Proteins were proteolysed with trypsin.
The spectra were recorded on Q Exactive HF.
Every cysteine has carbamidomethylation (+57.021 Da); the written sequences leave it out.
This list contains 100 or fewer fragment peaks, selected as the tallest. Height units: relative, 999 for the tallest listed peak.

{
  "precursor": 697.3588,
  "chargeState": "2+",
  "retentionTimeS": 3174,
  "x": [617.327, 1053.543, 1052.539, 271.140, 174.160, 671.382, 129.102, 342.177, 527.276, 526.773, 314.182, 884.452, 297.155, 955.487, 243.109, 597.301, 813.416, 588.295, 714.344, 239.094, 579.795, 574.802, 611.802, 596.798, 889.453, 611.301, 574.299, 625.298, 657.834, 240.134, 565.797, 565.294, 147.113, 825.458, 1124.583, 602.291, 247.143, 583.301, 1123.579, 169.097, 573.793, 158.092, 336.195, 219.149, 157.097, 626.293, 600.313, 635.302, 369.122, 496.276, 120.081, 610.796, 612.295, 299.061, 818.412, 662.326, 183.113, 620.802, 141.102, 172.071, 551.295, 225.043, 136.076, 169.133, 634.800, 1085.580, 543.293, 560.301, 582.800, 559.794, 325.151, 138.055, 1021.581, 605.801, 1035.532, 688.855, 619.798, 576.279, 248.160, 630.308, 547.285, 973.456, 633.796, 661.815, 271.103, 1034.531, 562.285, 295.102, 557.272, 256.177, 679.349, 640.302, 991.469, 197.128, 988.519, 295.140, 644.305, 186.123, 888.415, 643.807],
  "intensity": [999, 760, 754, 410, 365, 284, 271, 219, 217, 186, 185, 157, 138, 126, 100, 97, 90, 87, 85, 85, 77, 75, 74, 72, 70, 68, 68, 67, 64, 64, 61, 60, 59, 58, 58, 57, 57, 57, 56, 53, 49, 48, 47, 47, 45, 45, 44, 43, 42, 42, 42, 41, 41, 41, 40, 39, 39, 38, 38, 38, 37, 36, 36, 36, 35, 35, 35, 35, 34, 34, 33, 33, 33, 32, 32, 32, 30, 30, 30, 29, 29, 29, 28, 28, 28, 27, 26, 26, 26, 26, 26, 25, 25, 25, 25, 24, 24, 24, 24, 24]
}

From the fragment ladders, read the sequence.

With a charge of 2+, the precursor at m/z 697.3588 amounts to 1392.703 Da as a neutral molecule.

The y-ion series, read from the C-terminus, with a start of 19.018 (water plus a proton):
y1 147.113: +128.095 = K
y2 248.160: +101.047 = T
y4 496.276: +248.116 = a gap, perhaps F + T
y 714.344: +218.068 = a gap, perhaps A + M(+15.99), or M + S
y 813.416: +99.072 = V
y 884.452: +71.036 = A
y 955.487: +71.035 = A
y 1052.539: +97.052 = P
y 1123.579: +71.040 = A
Last y -> MH+ (whole peptide): 270.13 = a gap, perhaps N + R

For the b series, read from the N-terminus and start from a proton (1.007):
b 157.097: +156.090 = a gap, perhaps R, or G + V
b 271.140: +114.043 = N
b 342.177: +71.037 = A

Result: {156.090}NAPAAV{218.068}{248.116}TK, incomplete where a mass is shown.

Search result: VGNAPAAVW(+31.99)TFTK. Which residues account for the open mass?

156.090 Da is VG, whose residues add up to 156.090.
218.068 Da is W(+31.99), whose residues add up to 218.069.
248.116 Da is TF, whose residues add up to 248.116.
The peptide's calculated mass is 1392.704 Da.

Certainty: 90%
Ions assigned: 147.113 [y1] | 248.160 [y2] | 496.276 [y4] | 714.344 [y5] | 813.416 [y6] | 884.452 [y7] | 955.487 [y8] | 1052.539 [y9] | 526.773 [y9(2+)] | 1123.579 [y10] | 157.097 [b2] | 271.140 [b3] | 342.177 [b4] | 1034.531 [y9-18] | 610.796 [y11-17(2+)] | 325.151 [b4-17] | 129.102 [a2] | 314.182 [a4] | 240.134 [internal-APA] | 243.109 [internal-GNA] | 557.272 [internal-PAAVW(+31.99)] | 120.081 [F immonium] | 527.276 [y9(2+)+i] | 1035.532 [y9-18+i] | 1053.543 [y9+i] | 1124.583 [y10+i]